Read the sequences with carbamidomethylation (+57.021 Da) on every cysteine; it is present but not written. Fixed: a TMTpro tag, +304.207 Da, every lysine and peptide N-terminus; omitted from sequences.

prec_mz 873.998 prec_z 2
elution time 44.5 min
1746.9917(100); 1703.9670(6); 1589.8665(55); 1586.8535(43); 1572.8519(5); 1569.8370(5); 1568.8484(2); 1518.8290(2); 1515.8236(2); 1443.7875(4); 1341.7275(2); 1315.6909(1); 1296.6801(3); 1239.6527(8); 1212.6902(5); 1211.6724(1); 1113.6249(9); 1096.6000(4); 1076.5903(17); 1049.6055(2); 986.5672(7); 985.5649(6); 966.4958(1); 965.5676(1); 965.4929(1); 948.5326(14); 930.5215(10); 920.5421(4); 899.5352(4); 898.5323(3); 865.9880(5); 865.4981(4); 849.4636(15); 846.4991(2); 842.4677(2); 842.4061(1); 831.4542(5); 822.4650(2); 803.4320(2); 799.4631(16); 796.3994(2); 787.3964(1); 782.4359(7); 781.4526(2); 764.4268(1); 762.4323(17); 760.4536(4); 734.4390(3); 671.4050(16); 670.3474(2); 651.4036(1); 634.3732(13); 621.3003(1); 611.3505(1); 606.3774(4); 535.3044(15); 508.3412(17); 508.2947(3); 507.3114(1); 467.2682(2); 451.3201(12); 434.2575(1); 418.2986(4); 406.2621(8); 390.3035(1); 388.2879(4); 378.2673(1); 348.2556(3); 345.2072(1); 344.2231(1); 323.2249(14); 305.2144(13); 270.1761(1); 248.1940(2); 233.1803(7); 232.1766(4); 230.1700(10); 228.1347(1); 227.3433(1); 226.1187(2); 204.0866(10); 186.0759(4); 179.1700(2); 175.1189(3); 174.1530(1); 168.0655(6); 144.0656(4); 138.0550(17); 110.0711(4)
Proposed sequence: TEVQSVQYGK (99%)
PTMs: only the fixed ones | Calculated monoisotopic mass: 1745.9809 Da | Matched intensity: 57% | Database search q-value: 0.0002 | Species: Rattus norvegicus | Residues whose order the peaks leave open: none
Matched peaks: 305.2144 = intact tag | 378.2673 = a_1+ | 406.2621 = b_1+ | 451.3201 = y_1+ | 507.3114 = a_2+ | 508.3412 = y_2+ | 535.3044 = b_2+ | 606.3774 = a_3+ | 634.3732 = b_3+ | 671.4050 = y_3+ | 734.4390 = a_4+ | 762.4323 = b_4+ | 781.4526 = y_4-H2O+ | 782.4359 = y_4-NH3+ | 799.4631 = y_4+ | 831.4542 = b_5-H2O+ | 849.4636 = b_5+ | 898.5323 = y_5+ | 899.5352 = y_5+ isotope | 920.5421 = a_6+ | 930.5215 = b_6-H2O+ | 948.5326 = b_6+ | 985.5649 = y_6+ | 986.5672 = y_6+ isotope | 1076.5903 = b_7+ | 1096.6000 = y_7-NH3+ | 1113.6249 = y_7+ | 1212.6902 = y_8+ | 1239.6527 = b_8+ | 1296.6801 = b_9+ | 1341.7275 = y_9+ | 1746.9917 = parent+

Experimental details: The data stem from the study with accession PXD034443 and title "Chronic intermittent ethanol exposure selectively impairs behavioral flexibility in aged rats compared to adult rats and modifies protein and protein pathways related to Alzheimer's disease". The sample analysed here came from Rattus norvegicus. Experimental condition: material: hippocampus; time: aged (70 weeks old at start); tmt mix: ethanol gavage and water gavage rats; fraction: 1. Cleaved with trypsin. The instrument used was Q Exactive HF.